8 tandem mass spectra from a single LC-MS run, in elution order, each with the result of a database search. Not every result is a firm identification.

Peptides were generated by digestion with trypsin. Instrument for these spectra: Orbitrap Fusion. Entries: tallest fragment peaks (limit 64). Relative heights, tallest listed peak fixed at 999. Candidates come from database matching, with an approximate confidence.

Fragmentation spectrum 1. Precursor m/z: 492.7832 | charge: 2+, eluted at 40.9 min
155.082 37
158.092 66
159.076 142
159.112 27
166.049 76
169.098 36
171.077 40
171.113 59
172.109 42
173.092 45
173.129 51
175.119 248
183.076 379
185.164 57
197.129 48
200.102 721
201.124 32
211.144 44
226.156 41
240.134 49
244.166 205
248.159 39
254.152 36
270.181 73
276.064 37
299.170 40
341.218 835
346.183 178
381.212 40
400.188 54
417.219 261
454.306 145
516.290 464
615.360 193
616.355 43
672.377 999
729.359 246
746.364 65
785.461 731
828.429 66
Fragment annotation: 175.12 -> y1 +R; 346.18 -> y4 +GGG; 417.22 -> y5 +A; 516.29 -> y6 +V; 615.36 -> y7 +V; 672.38 -> y8 +G; 785.46 -> y9 +I; 200.10 -> b2 +AQ; 158.09 -> y1-NH3; 183.08 -> b2-NH3; 172.11 -> a2; 171.11 -> internal IG; 270.18 -> internal IGV; 299.17 -> internal QIG
Likeliest peptide: AQIGVVAGGGR, probability 99%
Modifications: none | Elemental formula: C41H73N15O13 | Error: +0.6 ppm | Bonds covered: 7 of 10

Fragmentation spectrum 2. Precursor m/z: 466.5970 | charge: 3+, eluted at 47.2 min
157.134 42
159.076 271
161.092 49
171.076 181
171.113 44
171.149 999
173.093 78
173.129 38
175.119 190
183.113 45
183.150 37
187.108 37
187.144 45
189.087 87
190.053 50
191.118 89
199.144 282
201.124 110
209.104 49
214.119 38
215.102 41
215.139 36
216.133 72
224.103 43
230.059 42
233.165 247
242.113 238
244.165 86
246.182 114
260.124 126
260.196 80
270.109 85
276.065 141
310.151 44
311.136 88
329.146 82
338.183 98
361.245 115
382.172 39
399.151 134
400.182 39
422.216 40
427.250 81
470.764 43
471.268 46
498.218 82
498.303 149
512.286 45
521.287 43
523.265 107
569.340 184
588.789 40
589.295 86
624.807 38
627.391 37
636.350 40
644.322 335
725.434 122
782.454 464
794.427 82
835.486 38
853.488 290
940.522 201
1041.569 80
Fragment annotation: -
Likeliest peptide: no confident match

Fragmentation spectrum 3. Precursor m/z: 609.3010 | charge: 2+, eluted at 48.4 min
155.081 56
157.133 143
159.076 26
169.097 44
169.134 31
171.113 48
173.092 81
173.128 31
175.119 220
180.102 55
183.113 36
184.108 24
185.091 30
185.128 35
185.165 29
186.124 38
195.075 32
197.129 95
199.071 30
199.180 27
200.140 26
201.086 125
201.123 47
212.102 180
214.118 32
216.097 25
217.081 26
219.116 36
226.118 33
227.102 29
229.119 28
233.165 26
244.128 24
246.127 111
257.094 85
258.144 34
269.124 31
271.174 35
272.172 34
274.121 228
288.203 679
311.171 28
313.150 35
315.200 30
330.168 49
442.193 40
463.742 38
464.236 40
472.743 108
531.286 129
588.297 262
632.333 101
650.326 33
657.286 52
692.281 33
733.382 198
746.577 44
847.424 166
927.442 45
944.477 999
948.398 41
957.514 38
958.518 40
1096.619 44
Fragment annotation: 175.12 -> y1 +R; 288.20 -> y2 +L; 531.29 -> y5 +GAD; 632.33 -> y6 +T; 733.38 -> y7 +T; 847.42 -> y8 +N; 944.48 -> y9 +P; 472.74 -> y9++; 274.12 -> b2 +LC(cam); 271.17 -> y2-NH3; 463.74 -> y9-H2O++; 246.13 -> a2; 159.08 -> internal TG; 184.11 -> internal PN-CO; 201.12 -> internal DL-CO; 212.10 -> internal PN; 216.10 -> internal NT; 229.12 -> internal DL; 313.15 -> internal PNT
Likeliest peptide: LC(cam)PNTTGADLR, probability 98%
Modifications: carbamidomethylation on C2 | Elemental formula: C49H84N16O18S | Error: +0.3 ppm | Bonds covered: 7 of 10

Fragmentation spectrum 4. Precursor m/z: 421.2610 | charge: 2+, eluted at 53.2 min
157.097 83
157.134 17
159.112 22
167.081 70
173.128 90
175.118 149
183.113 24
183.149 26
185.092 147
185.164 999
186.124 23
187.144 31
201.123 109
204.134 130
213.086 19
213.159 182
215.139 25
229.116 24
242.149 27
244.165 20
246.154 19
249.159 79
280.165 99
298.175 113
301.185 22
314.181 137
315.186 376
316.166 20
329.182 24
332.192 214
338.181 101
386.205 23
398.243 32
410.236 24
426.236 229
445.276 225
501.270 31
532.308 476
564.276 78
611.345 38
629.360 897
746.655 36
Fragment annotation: 204.13 -> y2 +GK; 332.19 -> y3 +Q; 445.28 -> y4 +L; 532.31 -> y5 +S; 629.36 -> y6 +P; 315.19 -> y6++; 213.16 -> b2 +VI; 186.12 -> y2-H2O; 314.18 -> y3-H2O; 611.35 -> y6-H2O; 185.16 -> a2; 157.10 -> internal PS-CO; 167.08 -> internal PS-H2O; 173.13 -> internal SL-CO; 183.11 -> internal SL-H2O; 185.09 -> internal PS; 201.12 -> internal SL; 242.15 -> internal LQ; 280.17 -> internal IPS-H2O; 298.18 -> internal IPS; 329.18 -> internal SLQ; 386.21 -> internal SLQG; 426.24 -> internal PSLQ
Likeliest peptide: VIPSLQGK, probability 90%
Modifications: none | Elemental formula: C38H68N10O11 | Error: +0.6 ppm | Bonds covered: 5 of 7

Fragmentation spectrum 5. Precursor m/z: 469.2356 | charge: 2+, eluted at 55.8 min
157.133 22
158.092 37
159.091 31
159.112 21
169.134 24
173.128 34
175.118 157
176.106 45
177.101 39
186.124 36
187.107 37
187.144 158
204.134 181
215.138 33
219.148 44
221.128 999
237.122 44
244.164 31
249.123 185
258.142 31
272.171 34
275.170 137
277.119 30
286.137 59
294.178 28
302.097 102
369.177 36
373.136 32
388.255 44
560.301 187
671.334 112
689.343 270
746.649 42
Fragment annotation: -
Likeliest peptide: unknown

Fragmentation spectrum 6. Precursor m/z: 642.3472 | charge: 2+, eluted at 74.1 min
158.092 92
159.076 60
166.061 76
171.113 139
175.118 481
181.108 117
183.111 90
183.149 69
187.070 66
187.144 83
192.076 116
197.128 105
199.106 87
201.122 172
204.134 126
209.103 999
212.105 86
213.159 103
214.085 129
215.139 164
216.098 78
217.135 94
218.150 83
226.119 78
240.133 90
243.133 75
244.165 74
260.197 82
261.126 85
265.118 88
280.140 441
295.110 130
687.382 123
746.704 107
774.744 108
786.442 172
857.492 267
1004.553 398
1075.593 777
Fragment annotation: 175.12 -> y1 +R; 687.38 -> y6; 786.44 -> y7 +V; 857.49 -> y8 +A; 1004.55 -> y9 +F; 1075.59 -> y10 +A; 209.10 -> b2 +AH; 280.14 -> b3 +A; 158.09 -> y1-NH3; 181.11 -> a2; 171.11 -> internal AV
Likeliest peptide: AHAFAVVEAVNR, probability 98%
Modifications: none | Elemental formula: C57H90N18O16 | Error: +1.3 ppm | Bonds covered: 6 of 11

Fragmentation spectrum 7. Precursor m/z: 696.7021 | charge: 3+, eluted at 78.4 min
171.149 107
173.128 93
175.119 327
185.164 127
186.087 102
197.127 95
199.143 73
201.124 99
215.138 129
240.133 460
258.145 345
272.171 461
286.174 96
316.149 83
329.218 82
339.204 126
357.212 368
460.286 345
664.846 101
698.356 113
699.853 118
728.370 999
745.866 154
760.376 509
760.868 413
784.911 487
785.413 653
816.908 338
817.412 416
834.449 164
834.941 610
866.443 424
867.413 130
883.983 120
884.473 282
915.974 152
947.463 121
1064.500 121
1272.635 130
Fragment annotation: -
Likeliest peptide: not identified

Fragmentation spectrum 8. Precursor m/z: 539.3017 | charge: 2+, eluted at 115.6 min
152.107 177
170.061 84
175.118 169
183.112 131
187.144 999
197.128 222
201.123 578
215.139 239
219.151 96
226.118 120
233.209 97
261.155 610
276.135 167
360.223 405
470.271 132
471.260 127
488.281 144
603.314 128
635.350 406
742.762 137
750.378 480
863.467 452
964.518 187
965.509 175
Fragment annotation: 175.12 -> y1 +R; 488.28 -> y4 +IAE; 635.35 -> y5 +F; 750.38 -> y6 +D; 863.47 -> y7 +I; 964.52 -> y8 +T; 215.14 -> b2 +LT; 470.27 -> y4-H2O; 471.26 -> y4-NH3; 197.13 -> b2-H2O; 187.14 -> a2
Likeliest peptide: LTIDFIAER, probability 98%
Modifications: none | Elemental formula: C49H80N12O15 | Error: +2.1 ppm | Bonds covered: 6 of 8